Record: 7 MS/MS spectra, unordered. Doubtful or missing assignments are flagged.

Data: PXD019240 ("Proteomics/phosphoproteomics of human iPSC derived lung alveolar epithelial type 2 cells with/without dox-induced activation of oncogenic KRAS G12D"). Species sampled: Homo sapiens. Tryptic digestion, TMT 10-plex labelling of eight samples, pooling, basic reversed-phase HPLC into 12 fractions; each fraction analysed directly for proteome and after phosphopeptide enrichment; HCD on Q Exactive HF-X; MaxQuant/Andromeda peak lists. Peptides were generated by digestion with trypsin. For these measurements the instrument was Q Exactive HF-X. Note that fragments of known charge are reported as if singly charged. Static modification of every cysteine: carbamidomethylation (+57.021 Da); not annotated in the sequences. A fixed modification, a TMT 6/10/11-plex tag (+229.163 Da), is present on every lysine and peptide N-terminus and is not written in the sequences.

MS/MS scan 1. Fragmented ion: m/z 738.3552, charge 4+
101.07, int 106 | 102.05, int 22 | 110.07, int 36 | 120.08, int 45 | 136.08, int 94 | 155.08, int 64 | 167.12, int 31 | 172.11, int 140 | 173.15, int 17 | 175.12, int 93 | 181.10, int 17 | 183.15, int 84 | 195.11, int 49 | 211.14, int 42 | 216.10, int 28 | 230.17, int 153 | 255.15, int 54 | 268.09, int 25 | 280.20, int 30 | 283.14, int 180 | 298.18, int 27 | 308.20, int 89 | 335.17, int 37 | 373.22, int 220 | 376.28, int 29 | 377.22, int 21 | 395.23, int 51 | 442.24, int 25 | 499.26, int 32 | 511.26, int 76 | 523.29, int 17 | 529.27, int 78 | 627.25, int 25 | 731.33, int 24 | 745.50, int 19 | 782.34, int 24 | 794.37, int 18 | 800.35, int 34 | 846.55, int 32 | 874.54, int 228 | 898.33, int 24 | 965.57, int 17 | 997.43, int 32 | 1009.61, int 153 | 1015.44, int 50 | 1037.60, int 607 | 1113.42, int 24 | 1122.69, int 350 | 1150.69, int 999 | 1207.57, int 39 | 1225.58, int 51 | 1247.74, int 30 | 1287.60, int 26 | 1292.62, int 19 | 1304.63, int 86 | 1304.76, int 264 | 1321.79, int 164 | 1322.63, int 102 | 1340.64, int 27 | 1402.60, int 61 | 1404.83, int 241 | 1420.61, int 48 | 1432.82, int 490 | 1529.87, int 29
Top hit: TGKEYIPGQPPLSQS(ph)SDSS(ph)PTR (confidence 0.75); TGKEYIPGQPPLS(ph)QSSDSS(ph)PTR (confidence 0.15); TGKEYIPGQPPLSQS(ph)SDS(ph)SPTR (confidence 0.05)
Protein's organism: Homo sapiens
Identified fragments for the first candidate: 101.07 [immonium Q]; 102.05 [immonium E]; 136.08 [immonium Y]; 155.08 [internal-PG]; 167.12 [internal-PP-CO]; 175.12 [y1]; 183.15 [internal-IP-CO]; 195.11 [internal-PP]; 211.14 [internal-IP]; 216.10 [internal-SQ]; 230.17 [whole tag]; 283.14 [internal-PGQ]; 298.18 [internal-PLS]; 308.20 [internal-PPL]; 373.22 [y3]; 395.23 [internal-PPLS]; 442.24 [y4-H3PO4]; 523.29 [internal-PPLSQ]; 529.27 [y5-H3PO4]; 627.25 [y5]; 731.33 [y7-H3PO4]; 745.50 [b3]; 846.55 [a4]; 874.54 [b4]; 898.33 [y8-H3PO4]; 1009.61 [a5]; 1037.60 [b5]; 1113.42 [y10-H3PO4]; 1122.69 [a6]; 1150.69 [b6]; 1247.74 [b7]; 1304.76 [b8]; 1404.83 [a9]; 1420.61 [y13-H3PO4]; 1432.82 [b9]; 1529.87 [b10]

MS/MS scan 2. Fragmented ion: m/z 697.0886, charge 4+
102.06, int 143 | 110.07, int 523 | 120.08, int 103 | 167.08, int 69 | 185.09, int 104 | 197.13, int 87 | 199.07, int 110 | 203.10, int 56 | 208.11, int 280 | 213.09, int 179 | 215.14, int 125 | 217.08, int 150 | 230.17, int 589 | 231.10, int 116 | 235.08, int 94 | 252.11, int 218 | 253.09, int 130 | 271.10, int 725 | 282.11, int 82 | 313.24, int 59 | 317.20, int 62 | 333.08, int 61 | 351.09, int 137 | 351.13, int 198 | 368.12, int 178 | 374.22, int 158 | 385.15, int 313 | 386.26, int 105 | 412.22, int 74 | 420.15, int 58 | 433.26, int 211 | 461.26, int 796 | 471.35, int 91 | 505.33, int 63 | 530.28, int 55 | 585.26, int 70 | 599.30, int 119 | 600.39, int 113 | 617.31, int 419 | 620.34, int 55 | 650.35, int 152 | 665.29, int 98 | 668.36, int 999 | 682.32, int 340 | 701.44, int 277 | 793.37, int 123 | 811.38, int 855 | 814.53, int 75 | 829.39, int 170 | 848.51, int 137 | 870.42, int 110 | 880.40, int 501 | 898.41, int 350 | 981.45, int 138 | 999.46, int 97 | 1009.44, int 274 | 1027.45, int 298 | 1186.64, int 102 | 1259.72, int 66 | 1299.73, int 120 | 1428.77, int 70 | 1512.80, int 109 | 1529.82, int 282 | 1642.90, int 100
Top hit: SGSSS(ph)PDSEITELKFPSINHD (confidence 0.70); SGSS(ph)SPDSEITELKFPSINHD (confidence 0.25)
Protein's organism: Homo sapiens
Identified fragments for the first candidate: 102.06 [immonium E]; 110.07 [immonium H]; 120.08 [immonium F]; 167.08 [internal-PS-H2O]; 185.09 [internal-PS]; 197.13 [internal-IT-H2O]; 199.07 [internal-SE-H2O]; 203.10 [internal-TE-CO]; 213.09 [internal-PD]; 215.14 [internal-IT]; 217.08 [internal-SE]; 230.17 [whole tag]; 231.10 [internal-TE]; 252.11 [internal-NH]; 253.09 [y2-H2O]; 271.10 [y2]; 317.20 [b1]; 368.12 [y3-NH3]; 374.22 [b2]; 385.15 [y3]; 412.22 [internal-PSIN]; 433.26 [a3]; 461.26 [b3]; 471.35 [internal-LK]; 505.33 [internal-KF]; 530.28 [b4-H2O]; 585.26 [y5]; 600.39 [internal-ELK]; 617.31 [b5-H3PO4]; 620.34 [y14+++]; 665.29 [y6-NH3]; 682.32 [y6]; 701.44 [internal-TELK]; 811.38 [y7-H2O]; 829.39 [y7]; 1186.64 [y8]; 1299.73 [y9]; 1428.77 [y10]; 1512.80 [y11-NH3]; 1529.82 [y11]; 1642.90 [y12]

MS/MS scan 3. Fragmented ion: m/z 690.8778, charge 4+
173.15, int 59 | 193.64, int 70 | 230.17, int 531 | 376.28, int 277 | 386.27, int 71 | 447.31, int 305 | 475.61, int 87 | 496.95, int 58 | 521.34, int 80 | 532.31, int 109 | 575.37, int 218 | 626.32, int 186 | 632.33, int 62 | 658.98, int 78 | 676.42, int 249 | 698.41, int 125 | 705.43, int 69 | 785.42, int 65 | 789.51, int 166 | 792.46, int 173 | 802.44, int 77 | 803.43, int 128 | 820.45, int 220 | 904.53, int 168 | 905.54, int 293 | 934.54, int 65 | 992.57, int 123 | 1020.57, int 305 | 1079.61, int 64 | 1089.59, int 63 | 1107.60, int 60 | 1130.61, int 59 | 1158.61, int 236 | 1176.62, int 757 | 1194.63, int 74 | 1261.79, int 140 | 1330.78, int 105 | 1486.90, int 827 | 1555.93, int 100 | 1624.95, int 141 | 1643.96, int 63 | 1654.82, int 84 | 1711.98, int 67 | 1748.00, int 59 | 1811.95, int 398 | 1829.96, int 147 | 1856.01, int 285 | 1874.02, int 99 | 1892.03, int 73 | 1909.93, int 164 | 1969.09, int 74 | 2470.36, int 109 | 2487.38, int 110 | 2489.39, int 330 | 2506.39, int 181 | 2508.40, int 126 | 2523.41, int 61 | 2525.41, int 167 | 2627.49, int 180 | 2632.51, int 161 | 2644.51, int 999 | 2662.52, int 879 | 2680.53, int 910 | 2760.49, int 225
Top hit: RYPSSISSS(ph)PQKDLTQAK (confidence 0.98)
Modified residues: phosphorylation on S9
Cleavages seen: 12 of 17
Protein's organism: Homo sapiens
Identified fragments: 193.64 [b1++]; 230.17 [whole tag]; 376.28 [y1]; 386.27 [b1]; 447.31 [y2]; 521.34 [a2]; 532.31 [b2-NH3]; 575.37 [y3]; 676.42 [y4]; 698.41 [internal-PQKD]; 789.51 [y5]; 792.46 [a5]; 802.44 [b5-H2O]; 803.43 [b5-NH3]; 820.45 [b5]; 904.53 [y6]; 992.57 [a7]; 1020.57 [b7]; 1079.61 [a8]; 1089.59 [b8-H2O]; 1107.60 [b8]; 1176.62 [b9-H3PO4]; 1261.79 [y7]; 1486.90 [y9]; 1555.93 [y10-H3PO4]; 1874.02 [b13-H3PO4]; 2760.49 [p]

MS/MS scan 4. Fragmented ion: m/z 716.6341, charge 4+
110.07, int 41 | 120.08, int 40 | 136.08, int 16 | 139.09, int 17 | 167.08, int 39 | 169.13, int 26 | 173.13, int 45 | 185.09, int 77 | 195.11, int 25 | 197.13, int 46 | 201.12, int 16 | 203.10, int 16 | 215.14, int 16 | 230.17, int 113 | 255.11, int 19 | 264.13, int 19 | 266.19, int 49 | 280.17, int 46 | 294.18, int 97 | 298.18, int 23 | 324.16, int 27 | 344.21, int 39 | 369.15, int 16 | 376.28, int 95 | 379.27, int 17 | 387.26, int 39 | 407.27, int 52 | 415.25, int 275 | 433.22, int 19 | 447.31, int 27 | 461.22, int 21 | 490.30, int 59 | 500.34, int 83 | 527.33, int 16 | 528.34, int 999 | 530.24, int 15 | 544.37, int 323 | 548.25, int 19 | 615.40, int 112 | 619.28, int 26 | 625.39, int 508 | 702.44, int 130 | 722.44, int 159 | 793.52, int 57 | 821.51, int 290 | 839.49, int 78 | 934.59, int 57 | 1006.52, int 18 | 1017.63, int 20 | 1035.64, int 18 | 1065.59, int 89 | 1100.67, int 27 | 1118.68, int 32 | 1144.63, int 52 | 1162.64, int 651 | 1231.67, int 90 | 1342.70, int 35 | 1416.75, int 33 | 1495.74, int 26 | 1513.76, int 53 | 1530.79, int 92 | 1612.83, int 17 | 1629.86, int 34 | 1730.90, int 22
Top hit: NALPPVLTTVNGQS(ph)PPEHSAPAK (confidence 0.99)
Modified residues: phosphorylation on S14
Cleavages seen: 16 of 22
Protein's organism: Homo sapiens
Identified fragments: 110.07 [immonium H]; 169.13 [internal-PV-CO]; 173.13 [internal-TV-CO]; 185.09 [internal-TT-H2O]; 195.11 [internal-PP]; 197.13 [internal-PV]; 201.12 [internal-TV]; 203.10 [internal-TT]; 215.14 [internal-LT]; 230.17 [whole tag]; 294.18 [internal-PPV]; 324.16 [internal-PPE]; 344.21 [b1]; 376.28 [y1]; 387.26 [a2]; 407.27 [internal-LPPV]; 415.25 [b2]; 447.31 [y2]; 461.22 [internal-PPEH]; 500.34 [a3]; 528.34 [b3]; 544.37 [y3]; 548.25 [internal-PPEHS]; 615.40 [y4]; 619.28 [internal-PPEHSA]; 625.39 [b4]; 702.44 [y5]; 722.44 [b5]; 793.52 [a6]; 821.51 [b6]; 839.49 [y6]; 934.59 [b7]; 1017.63 [b8-H2O]; 1035.64 [b8]; 1065.59 [y8]; 1118.68 [b9-H2O]; 1144.63 [y9-H2O]; 1162.64 [y9]; 1231.67 [y10-H3PO4]; 1416.75 [y12-H3PO4]; 1530.79 [y13-H3PO4]; 1629.86 [y14-H3PO4]; 1730.90 [y15-H3PO4]

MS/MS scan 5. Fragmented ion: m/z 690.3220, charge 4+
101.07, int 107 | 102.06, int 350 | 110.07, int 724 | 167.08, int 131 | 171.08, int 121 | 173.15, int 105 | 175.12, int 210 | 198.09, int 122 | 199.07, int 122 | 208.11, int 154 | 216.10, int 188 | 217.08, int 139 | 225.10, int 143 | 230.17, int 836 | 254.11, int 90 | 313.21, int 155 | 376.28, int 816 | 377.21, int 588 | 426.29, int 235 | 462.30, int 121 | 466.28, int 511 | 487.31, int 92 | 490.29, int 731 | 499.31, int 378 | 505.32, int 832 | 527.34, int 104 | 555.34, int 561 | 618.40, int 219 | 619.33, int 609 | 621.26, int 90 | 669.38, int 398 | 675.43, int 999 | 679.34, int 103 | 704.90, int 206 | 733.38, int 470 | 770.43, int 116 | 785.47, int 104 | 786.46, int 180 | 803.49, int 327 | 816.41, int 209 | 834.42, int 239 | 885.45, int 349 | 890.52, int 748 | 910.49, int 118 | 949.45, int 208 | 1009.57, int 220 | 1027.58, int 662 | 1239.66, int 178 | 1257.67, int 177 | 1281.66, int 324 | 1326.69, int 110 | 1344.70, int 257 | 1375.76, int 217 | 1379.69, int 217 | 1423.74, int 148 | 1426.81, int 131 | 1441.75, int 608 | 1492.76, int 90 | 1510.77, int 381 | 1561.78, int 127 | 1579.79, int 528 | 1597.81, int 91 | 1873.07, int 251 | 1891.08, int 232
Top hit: M(ox)LENTDNSS(ph)PSTEHSQGLEK (confidence 0.80); M(ox)LENTDNS(ph)SPSTEHSQGLEK (confidence 0.15)
Protein's organism: Homo sapiens
Identified fragments for the first candidate: 101.07 [immonium Q]; 102.06 [immonium E]; 110.07 [immonium H]; 198.09 [internal-NT-H2O]; 199.07 [internal-TD-H2O]; 216.10 [internal-NT]; 217.08 [internal-TD]; 225.10 [internal-HS]; 230.17 [whole tag]; 376.28 [y1]; 377.21 [b1]; 426.29 [b2-CH4SO]; 462.30 [a2]; 487.31 [y2-H2O]; 490.29 [b2]; 505.32 [y2]; 555.34 [b3-CH4SO]; 618.40 [y3]; 619.33 [b3]; 669.38 [b4-CH4SO]; 675.43 [y4]; 733.38 [b4]; 770.43 [b5-CH4SO]; 785.47 [y5-H2O]; 786.46 [y5-NH3]; 803.49 [y5]; 816.41 [b5-H2O]; 834.42 [b5]; 885.45 [b6-CH4SO]; 890.52 [y6]; 949.45 [b6]; 1009.57 [y7-H2O]; 1027.58 [y7]; 1239.66 [y9-H2O]; 1257.67 [y9]; 1326.69 [y10-H2O]; 1344.70 [y10]; 1423.74 [y11-H2O]; 1441.75 [y11]; 1510.77 [y12-H3PO4]; 1597.81 [y13-H3PO4]

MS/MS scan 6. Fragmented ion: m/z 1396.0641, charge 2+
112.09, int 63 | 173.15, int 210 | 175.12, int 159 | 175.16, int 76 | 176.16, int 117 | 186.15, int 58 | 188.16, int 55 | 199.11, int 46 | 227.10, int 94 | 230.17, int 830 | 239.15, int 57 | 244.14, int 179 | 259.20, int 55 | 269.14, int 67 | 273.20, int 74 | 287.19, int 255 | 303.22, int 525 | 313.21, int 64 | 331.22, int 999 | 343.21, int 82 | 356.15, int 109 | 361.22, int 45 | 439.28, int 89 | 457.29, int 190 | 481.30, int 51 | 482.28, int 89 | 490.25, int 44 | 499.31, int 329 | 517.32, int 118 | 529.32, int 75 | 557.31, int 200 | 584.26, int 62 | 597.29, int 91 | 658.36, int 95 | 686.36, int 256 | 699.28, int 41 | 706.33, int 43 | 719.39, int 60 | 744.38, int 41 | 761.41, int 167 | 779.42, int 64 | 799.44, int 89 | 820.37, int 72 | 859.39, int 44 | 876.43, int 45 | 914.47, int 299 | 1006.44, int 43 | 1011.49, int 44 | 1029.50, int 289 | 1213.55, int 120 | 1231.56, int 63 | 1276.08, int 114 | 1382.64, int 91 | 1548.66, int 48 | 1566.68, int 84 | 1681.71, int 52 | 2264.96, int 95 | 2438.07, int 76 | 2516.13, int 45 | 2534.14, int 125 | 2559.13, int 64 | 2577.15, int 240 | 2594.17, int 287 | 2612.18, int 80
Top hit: TPEELDDS(ph)DFETEDFDVRS(ph)R (confidence 0.80); TPEELDDSDFET(ph)EDFDVRS(ph)R (confidence 0.15)
Protein's organism: Homo sapiens
Identified fragments for the first candidate: 112.09 [immonium R-NH3]; 175.12 [y1]; 199.11 [internal-PE-CO]; 227.10 [internal-PE]; 230.17 [whole tag]; 244.14 [y2-H3PO4]; 303.22 [a1]; 331.22 [b1]; 356.15 [internal-PEE]; 499.31 [y4-H3PO4]; 529.32 [a3]; 557.31 [b3]; 584.26 [internal-PEELD]; 597.29 [y4]; 658.36 [a4]; 686.36 [b4]; 699.28 [internal-PEELDD]; 761.41 [y6-H3PO4]; 799.44 [b5]; 876.43 [y7-H3PO4]; 914.47 [b6]; 1011.49 [b7-H2O]; 1029.50 [b7]; 1213.55 [b9-H3PO4]; 1382.64 [y11-H3PO4]

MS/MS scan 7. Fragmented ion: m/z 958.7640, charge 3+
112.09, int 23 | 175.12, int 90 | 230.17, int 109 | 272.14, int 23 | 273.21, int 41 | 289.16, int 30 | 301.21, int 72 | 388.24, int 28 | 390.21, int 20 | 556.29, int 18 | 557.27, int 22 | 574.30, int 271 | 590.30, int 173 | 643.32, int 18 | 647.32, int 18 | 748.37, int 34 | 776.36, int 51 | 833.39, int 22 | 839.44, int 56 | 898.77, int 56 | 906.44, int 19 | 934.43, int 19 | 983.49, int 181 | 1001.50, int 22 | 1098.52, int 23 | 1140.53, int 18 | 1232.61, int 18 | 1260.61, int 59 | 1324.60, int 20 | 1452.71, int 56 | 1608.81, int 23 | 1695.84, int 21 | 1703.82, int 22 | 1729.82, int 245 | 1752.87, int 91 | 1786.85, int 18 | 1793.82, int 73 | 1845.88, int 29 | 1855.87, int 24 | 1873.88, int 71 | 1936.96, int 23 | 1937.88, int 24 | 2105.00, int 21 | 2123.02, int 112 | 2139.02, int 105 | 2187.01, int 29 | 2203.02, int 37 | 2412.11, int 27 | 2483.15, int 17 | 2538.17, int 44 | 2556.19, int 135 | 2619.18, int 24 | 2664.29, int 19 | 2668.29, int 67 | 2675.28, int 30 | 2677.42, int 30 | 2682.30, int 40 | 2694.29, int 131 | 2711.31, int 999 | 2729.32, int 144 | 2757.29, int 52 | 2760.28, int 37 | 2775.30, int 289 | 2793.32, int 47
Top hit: ASSDGEGTM(ox)SRPASVDGSPVS(ph)PSTNR (confidence 0.99)
Modified residues: oxidation on M9 and phosphorylation on S21
Cleavages seen: 14 of 25
Protein's organism: Homo sapiens
Identified fragments: 112.09 [immonium R-NH3]; 175.12 [y1]; 230.17 [whole tag]; 272.14 [y2-NH3]; 273.21 [a1]; 289.16 [y2]; 301.21 [b1]; 388.24 [b2]; 390.21 [y3]; 556.29 [y5-H2O]; 557.27 [y5-NH3]; 574.30 [y5]; 590.30 [b4]; 643.32 [y6-H3PO4]; 647.32 [b5]; 748.37 [a6]; 776.36 [b6]; 833.39 [b7]; 839.44 [y8-H3PO4]; 906.44 [a8]; 934.43 [b8]; 983.49 [y10-H3PO4]; 1098.52 [y11-H3PO4]; 1260.61 [b11-CH4SO]; 1324.60 [b11]; 1452.71 [y15-H3PO4]; 1608.81 [y16-H3PO4]; 1695.84 [y17-H3PO4]; 1729.82 [b16-CH4SO]; 1786.85 [b17-CH4SO]; 1793.82 [b16]; 1873.88 [b18-CH4SO]; 1937.88 [b18]; 2187.01 [y22-H3PO4]; 2203.02 [b21-H3PO4]